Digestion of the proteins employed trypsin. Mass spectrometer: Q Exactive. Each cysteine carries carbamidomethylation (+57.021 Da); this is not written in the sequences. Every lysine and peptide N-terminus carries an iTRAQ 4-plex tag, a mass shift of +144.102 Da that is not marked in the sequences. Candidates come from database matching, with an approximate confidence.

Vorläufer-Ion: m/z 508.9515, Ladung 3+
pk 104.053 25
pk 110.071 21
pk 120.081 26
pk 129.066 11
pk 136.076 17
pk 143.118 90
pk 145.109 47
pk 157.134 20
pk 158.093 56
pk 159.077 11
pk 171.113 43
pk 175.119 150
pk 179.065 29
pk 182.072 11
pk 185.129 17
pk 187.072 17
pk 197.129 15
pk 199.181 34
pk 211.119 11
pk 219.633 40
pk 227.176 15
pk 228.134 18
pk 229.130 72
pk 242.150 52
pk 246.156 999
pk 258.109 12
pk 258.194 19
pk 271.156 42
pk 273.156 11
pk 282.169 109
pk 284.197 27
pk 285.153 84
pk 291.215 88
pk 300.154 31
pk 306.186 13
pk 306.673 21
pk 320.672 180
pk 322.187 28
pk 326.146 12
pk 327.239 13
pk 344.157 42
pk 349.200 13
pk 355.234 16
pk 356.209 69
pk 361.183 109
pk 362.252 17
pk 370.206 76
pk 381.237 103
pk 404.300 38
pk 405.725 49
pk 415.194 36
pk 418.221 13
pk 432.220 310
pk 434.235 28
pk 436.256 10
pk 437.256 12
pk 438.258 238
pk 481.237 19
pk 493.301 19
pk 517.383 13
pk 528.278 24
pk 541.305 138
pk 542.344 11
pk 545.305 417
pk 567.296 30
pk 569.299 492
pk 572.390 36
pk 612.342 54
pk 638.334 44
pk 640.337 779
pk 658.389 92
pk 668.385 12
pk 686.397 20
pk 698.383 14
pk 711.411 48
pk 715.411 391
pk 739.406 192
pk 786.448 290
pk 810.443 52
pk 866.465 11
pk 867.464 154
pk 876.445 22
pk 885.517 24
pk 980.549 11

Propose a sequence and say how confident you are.
HVGMAVAGLLADAR
Confidence in the match: 99%

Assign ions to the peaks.
104.053 is M immonium; 110.071 is H immonium; 129.066 is int AG; 143.118 is int AV-CO; 145.109 is tag ion; 157.134 is int LA-CO; 158.093 is y1-NH3; 159.077 is int AD-CO; 171.113 is int AV; 175.119 is y1; 185.129 is int LA; 187.072 is int AD; 199.181 is int LL-CO; 219.633 is b3²⁺; 227.176 is int LL; 228.134 is int VAG; 229.130 is y2-NH3; 242.150 is int AVA; 246.156 is y2; 258.109 is int ADA; 273.156 is y5²⁺; 282.169 is b1; 284.197 is int GLL; 285.153 is b4²⁺; 300.154 is int LAD; 320.672 is b5²⁺; 344.157 is y3-NH3; 349.200 is y7-H2O²⁺; 355.234 is int AGLL; 361.183 is y3; 370.206 is b6²⁺; 381.237 is b2; 405.725 is b7²⁺; 415.194 is y4-NH3; 432.220 is y4; 434.235 is b8²⁺; 438.258 is b3; 528.278 is y5-NH3; 541.305 is a4; 545.305 is y5; 569.299 is b4; 612.342 is a5; 640.337 is b5; 658.389 is y6; 698.383 is y7-NH3; 711.411 is a6; 715.411 is y7; 739.406 is b6; 786.448 is y8; 810.443 is b7; 867.464 is b8; 885.517 is y9; 980.549 is b9

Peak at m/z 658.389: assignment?
The identity of the m/z 658.389 peak is y6: the last 6 residues (LLADAR), charge 1+.

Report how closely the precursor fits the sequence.
The error is -2.5 ppm, given a calculated m/z of 508.9527.